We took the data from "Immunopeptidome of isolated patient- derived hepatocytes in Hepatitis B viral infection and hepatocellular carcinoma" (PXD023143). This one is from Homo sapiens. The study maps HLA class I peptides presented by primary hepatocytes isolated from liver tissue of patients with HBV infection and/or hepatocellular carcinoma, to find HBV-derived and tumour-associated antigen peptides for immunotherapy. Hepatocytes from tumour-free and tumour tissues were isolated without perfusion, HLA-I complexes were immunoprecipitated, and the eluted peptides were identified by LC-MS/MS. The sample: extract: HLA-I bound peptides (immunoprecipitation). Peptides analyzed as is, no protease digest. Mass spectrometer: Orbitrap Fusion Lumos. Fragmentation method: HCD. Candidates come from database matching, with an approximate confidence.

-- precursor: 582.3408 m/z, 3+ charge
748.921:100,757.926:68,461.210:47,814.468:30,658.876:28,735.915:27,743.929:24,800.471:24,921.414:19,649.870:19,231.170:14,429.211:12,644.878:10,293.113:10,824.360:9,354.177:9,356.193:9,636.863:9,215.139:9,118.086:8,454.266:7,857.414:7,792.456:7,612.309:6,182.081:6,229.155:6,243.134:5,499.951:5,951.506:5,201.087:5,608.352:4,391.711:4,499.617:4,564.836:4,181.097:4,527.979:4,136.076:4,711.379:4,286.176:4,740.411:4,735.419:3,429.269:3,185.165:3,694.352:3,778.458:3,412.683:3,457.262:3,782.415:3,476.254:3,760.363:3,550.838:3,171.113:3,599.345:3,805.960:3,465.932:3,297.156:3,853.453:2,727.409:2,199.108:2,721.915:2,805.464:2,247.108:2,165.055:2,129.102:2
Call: RYTRKVPQVSTPTLV (confidence 0.90)
Elemental formula: C78H133N23O22
Monoisotopic mass: 1743.9996 Da
Share of listed intensity explained: 47%
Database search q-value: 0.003
Protein match: Albumin (ALB, P02769)
Protein positions: 433-447
Peak annotations: y1 at 118.086 | Imm-Y at 136.076 | int(TP-CO) at 171.113 | int(TP-H2O) at 181.097 | int(TP) at 199.108 | int(TL) at 215.139 | y2 at 231.170 | y4 at 429.269 | b9^2+ at 564.836 | y6-H2O at 599.345 | b10^2+ at 608.352 | b11-H2O^2+ at 649.870 | b11^2+ at 658.876 | b13-H2O^2+ at 748.921 | b13^2+ at 757.926 | b14-H2O^2+ at 805.464 | b14-NH3^2+ at 805.960 | b14^2+ at 814.468